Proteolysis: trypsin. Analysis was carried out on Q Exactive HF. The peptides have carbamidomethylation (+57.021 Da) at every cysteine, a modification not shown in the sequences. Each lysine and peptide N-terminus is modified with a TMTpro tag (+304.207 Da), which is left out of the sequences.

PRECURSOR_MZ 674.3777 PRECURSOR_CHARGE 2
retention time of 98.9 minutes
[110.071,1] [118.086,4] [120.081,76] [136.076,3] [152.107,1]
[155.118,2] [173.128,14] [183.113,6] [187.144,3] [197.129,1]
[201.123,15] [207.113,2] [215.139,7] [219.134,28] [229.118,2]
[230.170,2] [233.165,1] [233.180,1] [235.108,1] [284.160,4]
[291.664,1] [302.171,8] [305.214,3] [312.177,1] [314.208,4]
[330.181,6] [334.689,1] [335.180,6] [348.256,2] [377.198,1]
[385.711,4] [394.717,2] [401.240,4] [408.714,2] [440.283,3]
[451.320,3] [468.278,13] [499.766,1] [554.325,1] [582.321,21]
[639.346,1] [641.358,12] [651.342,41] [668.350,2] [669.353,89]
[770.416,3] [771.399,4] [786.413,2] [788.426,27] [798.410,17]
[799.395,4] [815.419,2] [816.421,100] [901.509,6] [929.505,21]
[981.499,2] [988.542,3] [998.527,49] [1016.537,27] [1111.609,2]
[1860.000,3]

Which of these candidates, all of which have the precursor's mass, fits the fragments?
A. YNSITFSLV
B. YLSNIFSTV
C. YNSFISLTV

C, sequence YNSFISLTV. Ion types: b and y; matched: 4 for A, 3 for B and 8 for C.

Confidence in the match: secure, 99%
Peak labels: {"816.421": "b4+", "669.353": "b3+", "120.081": "imm F", "998.527": "b6-H2O+", "651.342": "b3-H2O+", "219.134": "y2+", "1016.537": "b6+", "788.426": "a4+", "929.505": "b5+", "582.321": "b2+", "798.410": "b4-H2O+", "201.123": "y2-H2O+", "468.278": "b1+", "641.358": "a3+", "302.171": "internal SLT", "215.139": "internal LT", "901.509": "a5+", "799.395": "b4-NH3+", "118.086": "y1+", "401.240": "y4-H2O+", "314.208": "y3-H2O+", "284.160": "internal SLT-H2O", "187.144": "internal LT-CO", "305.214": "cleaved tag", "440.283": "a1+", "988.542": "a6+", "136.076": "imm Y", "207.113": "internal SF-CO", "1111.609": "b7-H2O+", "554.325": "a2+", "197.129": "internal LT-H2O", "235.108": "internal SF"}